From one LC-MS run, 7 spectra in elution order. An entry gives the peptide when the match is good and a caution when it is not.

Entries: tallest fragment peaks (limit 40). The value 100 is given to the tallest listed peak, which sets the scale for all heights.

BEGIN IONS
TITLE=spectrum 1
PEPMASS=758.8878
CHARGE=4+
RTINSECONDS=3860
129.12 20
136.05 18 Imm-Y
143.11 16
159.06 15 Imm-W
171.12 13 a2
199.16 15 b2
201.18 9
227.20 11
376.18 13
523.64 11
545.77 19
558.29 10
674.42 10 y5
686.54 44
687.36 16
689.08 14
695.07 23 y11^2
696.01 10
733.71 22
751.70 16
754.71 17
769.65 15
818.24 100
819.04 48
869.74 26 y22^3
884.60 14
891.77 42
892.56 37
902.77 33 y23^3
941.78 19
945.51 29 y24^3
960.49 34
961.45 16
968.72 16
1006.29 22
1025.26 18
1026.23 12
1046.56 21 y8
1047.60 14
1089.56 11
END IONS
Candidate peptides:
1. TPQVGDRVLVEATYNPNMPFKWNAQR as its M+1 isotope (confidence 90%)

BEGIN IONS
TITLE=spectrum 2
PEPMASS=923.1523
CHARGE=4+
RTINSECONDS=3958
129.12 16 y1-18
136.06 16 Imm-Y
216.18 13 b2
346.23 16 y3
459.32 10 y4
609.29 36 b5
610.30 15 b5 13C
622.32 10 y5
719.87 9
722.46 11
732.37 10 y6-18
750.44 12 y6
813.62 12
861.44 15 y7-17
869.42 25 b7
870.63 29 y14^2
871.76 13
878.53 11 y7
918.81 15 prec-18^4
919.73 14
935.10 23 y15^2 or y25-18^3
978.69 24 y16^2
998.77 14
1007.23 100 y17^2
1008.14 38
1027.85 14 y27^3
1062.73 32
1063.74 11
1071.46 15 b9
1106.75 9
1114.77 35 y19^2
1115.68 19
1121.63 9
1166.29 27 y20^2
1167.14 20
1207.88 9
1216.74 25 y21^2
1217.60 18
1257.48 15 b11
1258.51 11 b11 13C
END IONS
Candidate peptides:
1. SKDYDPYSDGETCSQGSEDNFDKELQQYIQAK as its M+1 isotope (confidence 85%)

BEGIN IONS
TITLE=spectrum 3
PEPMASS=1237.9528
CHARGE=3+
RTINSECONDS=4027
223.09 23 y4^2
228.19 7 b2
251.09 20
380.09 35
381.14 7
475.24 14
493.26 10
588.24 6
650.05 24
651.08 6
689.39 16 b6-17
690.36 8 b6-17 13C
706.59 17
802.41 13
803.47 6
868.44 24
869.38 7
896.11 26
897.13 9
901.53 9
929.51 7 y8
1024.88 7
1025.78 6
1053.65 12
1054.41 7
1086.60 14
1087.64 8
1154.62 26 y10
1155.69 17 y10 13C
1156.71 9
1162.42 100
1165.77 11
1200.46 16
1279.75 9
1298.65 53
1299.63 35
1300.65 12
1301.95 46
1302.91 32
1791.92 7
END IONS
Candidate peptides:
1. INPYMSSPCHIEMILTEKEQIVPKPEEEVAQK as its M+1 isotope (confidence 45%)
2. INPYMSSPCHIEMILTEKEQ[+0.9840]IVPKPEEEVAQK (confidence 10%)
A deamidated peptide is hard to tell from a heavier isotope of the unmodified one.

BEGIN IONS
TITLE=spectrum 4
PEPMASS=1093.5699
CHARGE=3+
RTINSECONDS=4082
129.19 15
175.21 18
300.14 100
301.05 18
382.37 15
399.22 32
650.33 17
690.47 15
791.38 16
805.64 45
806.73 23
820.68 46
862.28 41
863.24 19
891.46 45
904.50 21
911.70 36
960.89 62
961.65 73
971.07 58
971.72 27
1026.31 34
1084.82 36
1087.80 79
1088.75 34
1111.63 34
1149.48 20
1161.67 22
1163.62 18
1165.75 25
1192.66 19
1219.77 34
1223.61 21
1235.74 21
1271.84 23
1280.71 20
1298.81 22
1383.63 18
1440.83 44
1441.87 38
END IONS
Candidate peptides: no confident match

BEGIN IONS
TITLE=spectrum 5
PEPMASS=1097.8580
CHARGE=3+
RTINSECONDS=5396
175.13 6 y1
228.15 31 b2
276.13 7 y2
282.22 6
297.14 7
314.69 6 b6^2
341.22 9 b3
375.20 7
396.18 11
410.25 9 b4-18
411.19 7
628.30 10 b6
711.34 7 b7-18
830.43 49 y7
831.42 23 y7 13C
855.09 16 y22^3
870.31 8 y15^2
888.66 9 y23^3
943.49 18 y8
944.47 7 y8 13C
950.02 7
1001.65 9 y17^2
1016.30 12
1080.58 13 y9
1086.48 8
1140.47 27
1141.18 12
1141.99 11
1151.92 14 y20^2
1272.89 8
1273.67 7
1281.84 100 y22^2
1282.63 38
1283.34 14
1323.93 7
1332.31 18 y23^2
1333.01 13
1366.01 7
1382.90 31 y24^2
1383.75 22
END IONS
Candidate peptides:
1. LNLSVTTPYNADFDGDEMNLHLPQSLETR as its M+1 isotope (confidence 50%)
2. LNLSVTTPYN[+0.9840]ADFDGDEMNLHLPQSLETR (confidence 30%)
A deamidated peptide is hard to tell from a heavier isotope of the unmodified one.

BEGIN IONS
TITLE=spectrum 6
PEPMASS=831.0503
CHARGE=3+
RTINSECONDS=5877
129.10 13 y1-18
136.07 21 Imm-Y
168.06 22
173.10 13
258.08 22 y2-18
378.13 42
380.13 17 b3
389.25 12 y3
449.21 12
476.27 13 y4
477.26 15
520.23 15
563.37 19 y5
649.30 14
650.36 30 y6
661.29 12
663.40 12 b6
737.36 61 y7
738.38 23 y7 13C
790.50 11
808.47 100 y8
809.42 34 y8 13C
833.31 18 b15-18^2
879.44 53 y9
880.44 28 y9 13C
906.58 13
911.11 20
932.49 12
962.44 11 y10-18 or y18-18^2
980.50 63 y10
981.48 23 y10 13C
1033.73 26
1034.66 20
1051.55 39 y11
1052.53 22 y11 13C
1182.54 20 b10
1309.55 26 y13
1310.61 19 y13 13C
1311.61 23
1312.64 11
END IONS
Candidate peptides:
1. LCYVALDFEQE[-18.0106]M[+15.9949]ATAASSSSLEK (confidence 50%)
2. LCYVALD[-18.0106]FEQEM[+15.9949]ATAASSSSLEK (confidence 20%)
3. LCYVALDFE[-18.0106]QEM[+15.9949]ATAASSSSLEK (confidence 15%)
Localization is not certain.

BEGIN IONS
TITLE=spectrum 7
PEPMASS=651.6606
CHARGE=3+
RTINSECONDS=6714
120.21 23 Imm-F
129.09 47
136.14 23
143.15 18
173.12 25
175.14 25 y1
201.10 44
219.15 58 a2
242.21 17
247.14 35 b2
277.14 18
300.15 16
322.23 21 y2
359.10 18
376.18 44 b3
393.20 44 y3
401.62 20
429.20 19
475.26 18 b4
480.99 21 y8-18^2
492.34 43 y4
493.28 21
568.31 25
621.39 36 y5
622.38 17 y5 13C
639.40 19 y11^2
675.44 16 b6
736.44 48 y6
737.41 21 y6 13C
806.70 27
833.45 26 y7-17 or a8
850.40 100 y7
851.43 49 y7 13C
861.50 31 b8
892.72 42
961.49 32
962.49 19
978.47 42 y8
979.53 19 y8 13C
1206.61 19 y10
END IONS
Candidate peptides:
1. VFEVSLADLQNDEVAFR as its M+1 isotope (confidence 70%)
2. VFEVSLADLQN[+0.9840]DEVAFR (confidence 10%)
3. VFEVSLADLQ[+0.9840]NDEVAFR (confidence 5%)

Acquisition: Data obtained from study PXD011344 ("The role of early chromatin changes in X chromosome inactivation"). The sample was sourced from Mus musculus. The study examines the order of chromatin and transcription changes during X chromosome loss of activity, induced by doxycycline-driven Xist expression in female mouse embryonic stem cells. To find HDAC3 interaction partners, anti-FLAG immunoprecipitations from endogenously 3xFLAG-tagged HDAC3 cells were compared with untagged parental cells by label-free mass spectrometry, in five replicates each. Sample conditions: strain: TX1072 female embryonic stem cell line or derived clone; material: embryonic stem cell nuclear extract; extract: anti-FLAG immunoprecipitation, on-bead digest. Digestion was done with trypsin. Acquisition: HCD on Orbitrap Fusion. The fragment scans are low resolution (about ±0.5 m/z).